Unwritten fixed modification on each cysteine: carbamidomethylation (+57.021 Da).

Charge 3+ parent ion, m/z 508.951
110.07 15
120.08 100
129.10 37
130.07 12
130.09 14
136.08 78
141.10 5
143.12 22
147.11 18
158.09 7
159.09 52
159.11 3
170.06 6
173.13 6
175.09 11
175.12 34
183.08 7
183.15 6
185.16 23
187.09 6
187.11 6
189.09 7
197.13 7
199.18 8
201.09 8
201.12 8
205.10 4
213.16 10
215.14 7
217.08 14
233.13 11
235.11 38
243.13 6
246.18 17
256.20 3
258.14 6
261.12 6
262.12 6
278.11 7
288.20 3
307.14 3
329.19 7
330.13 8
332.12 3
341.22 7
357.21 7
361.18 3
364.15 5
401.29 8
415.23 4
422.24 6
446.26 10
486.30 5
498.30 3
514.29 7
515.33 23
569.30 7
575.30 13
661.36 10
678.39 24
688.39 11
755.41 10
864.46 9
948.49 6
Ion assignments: nothing assigned
Plausible peptides: no peptide assigned

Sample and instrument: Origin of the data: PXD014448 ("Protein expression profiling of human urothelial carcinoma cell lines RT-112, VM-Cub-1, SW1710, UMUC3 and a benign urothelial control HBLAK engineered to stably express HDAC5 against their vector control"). organism=Homo sapiens. Sample details: strain: HBLAK; material: cultured cells; genotype: empty vector control; health: benign urothelial; medium: CnT-Prime epithelial culture medium. Proteins were digested with trypsin. Fragment spectra were generated by HCD and measured on Q Exactive.